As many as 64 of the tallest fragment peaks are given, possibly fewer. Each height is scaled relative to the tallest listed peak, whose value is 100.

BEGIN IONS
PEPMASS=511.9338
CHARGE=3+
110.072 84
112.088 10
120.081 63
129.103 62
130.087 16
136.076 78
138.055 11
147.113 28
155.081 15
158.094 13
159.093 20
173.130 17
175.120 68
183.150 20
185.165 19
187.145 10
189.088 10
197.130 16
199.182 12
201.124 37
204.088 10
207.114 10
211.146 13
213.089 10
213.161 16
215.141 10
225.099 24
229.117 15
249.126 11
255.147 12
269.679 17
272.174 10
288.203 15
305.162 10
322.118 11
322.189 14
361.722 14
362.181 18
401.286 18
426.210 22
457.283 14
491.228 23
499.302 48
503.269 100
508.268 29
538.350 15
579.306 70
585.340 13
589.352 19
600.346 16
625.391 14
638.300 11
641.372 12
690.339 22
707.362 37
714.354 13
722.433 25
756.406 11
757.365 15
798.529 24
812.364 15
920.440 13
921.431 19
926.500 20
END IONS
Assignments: 175.120 (y(1) +R), 288.203 (y(2) +L), 401.286 (y(3) +L), 538.350 (y(4) +H), 269.679 (y(4)^2+), 625.391 (y(5) +S), 722.433 (y(6) +P), 361.722 (y(6)^2+), 362.181 (b(3) +(pyro)-QLH), 491.228 (b(4) +E), 638.300 (b(5) +F), 812.364 (b(7) +SS), 158.094 (y(1)-NH3), 207.114 (b(2)-H2O), 197.130 (a(2)), 110.072 (immonium H), 112.088 (immonium R-NH3), 120.081 (immonium F)
Putative peptide: (pyro)-QLHEFSSPSHLLR (very likely)
PTMs: cyclisation to pyroglutamate on the N-terminus
Molecular formula: C69H104N20O20
Precursor mass error: +3.9 ppm
Explained intensity: 30%
Protein match: Tumor protein 63 (TP63, Q9H3D4)
Residues: 606-618
Organism: Homo sapiens
Measured neutral mass: 1532.780 Da
Residues the ladder does not order: Q1-H3

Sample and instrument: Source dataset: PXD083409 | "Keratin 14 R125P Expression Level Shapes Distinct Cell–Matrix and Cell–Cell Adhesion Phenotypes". Material from Homo sapiens was analysed. Conditions of this sample: material: integrin adhesion complexes from keratinocytes; time: 72 h culture; extract: DTBP-crosslinked integrin adhesion complex isolation, in-gel trypsin digestion. Digestion of the proteins employed trypsin. Instrument used: Q Exactive HF.